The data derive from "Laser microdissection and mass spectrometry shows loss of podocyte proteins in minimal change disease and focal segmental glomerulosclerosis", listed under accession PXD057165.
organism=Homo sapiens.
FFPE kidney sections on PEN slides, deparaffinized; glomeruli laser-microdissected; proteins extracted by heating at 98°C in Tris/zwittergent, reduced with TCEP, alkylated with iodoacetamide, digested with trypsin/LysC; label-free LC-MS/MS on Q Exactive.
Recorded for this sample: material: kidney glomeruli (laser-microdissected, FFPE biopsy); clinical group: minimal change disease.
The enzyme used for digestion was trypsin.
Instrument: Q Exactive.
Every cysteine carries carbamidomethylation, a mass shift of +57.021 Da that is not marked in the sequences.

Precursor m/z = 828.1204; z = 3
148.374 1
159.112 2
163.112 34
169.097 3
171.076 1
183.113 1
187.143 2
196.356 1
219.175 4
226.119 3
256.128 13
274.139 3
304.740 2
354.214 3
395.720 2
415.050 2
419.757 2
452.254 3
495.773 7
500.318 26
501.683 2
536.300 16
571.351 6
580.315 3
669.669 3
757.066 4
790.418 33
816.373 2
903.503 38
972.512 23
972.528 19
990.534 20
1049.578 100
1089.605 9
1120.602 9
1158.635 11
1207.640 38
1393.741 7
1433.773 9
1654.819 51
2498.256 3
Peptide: (ac)-AAPRPSPAISVSVSAPAFYAPQKK (0.90)
Chemical formula: C114H180N30O32
Monoisotopic mass: 2481.3380 Da
Precursor error: +0.6 ppm
Bonds covered: 9 of 23
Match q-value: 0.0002
Neutral mass: 2481.339 Da
Stretches of unproven order: A1-A8, S12-V13, P16-Y19, P21-K24
Ion assignments: 1049.578 y9, 903.503 b9, 1207.640 y11, 790.418 b8, 500.318 y4, 990.534 b10, 972.528 b10-H2O, 536.300 b11-H2O^2+, 256.128 int SPA, 1158.635 b12-H2O, 1120.602 y10, 1433.773 b15, 1089.605 b11, 1393.741 y13, 495.773 b10^2+, 571.351 y5, 354.214 int PQK, 226.119 int PQ, 274.139 int SVS, 169.097 int AP, 580.315 b12-NH3^2+, 452.254 b9^2+, 395.720 b8^2+